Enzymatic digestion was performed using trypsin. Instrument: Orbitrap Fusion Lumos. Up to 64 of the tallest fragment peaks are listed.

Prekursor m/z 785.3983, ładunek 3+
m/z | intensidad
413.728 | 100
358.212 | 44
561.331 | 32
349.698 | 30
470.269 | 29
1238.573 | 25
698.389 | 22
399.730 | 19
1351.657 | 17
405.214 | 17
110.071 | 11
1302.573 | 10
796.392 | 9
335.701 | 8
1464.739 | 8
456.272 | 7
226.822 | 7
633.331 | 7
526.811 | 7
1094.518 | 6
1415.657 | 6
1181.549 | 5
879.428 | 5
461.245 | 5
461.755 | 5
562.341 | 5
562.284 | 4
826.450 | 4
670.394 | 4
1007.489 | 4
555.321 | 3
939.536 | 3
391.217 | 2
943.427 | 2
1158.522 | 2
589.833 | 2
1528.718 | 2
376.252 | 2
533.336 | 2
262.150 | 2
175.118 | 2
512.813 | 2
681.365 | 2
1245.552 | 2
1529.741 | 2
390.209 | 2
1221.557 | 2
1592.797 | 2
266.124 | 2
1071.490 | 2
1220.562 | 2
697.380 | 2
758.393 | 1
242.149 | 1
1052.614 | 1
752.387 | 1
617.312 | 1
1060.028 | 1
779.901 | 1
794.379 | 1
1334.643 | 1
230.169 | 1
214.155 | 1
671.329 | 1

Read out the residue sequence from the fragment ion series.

The precursor, m/z 785.3983 with charge state 3+, has neutral mass 2353.173 Da.

y ladder from the C-terminus, baseline water + proton = 19.018:
y1 175.118: +156.100 = R
y2 262.150: +87.032 = S
y3 390.209: +128.059 = Q
y4 461.245: +71.036 = A
y6 633.331: +172.086 = a gap, perhaps A + T
y7 796.392: +163.061 = Y
y8 943.427: +147.035 = M(+15.99)
y9 1071.490: +128.063 = Q
y10 1158.522: +87.032 = S
y11 1245.552: +87.030 = S
y12 1302.573: +57.021 = G
y13 1415.657: +113.084 = L/I
From the last y ion to the intact peptide (MH+): 938.52 = an unassigned stretch

b ions in order from the N-terminus, measured from a proton (1.007):
b1 376.252: +375.245 = A with the terminal +304.21
b3 561.331: +185.079 = a gap, perhaps A + N, or G + Q
b4 698.389: +137.058 = H
b5 826.450: +128.061 = Q
b6 939.536: +113.086 = L/I
b7 1052.614: +113.078 = L/I

That gives [TMTpro]-A<185.079>HQLLGSSQM[Oxidation]Y<172.086>AQSR; these steps do not settle the rest. I and L are not distinguished.

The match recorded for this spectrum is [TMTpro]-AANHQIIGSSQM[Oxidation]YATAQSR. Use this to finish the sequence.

Gap 185.079 -> AN (185.080)
Gap 172.086 -> AT (172.085)
The whole peptide comes to 2353.177 Da, against 2353.173 measured.

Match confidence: near certain, 99%
Ions assigned:
* 110.07 = immonium H
* 175.12 = y1
* 214.16 = internal-QI-CO
* 242.15 = internal-QI
* 262.15 = y2
* 266.12 = internal-HQ
* 349.70 = b4^2
* 376.25 = b1
* 390.21 = y3
* 405.21 = b5-NH3^2
* 413.73 = b5^2
* 461.25 = y4
* 461.76 = b6-NH3^2
* 470.27 = b6^2
* 526.81 = b7^2
* 533.34 = a3
* 555.32 = b8^2
* 561.33 = b3
* 589.83 = b9-H2O^2
* 633.33 = y6
* 670.39 = a4
* 681.37 = b4-NH3
* 697.38 = b11-H2O^2
* 698.39 = b4
* 779.90 = b12^2
* 796.39 = y7
* 826.45 = b5
* 879.43 = y8-CH4SO
* 939.54 = b6
* 943.43 = y8
* 1007.49 = y9-CH4SO
* 1052.61 = b7
* 1071.49 = y9
* 1094.52 = y10-CH4SO
* 1158.52 = y10
* 1181.55 = y11-CH4SO
* 1238.57 = y12-CH4SO
* 1245.55 = y11
* 1302.57 = y12
* 1351.66 = y13-CH4SO
* 1415.66 = y13
* 1464.74 = y14-CH4SO
* 1592.80 = y15-CH4SO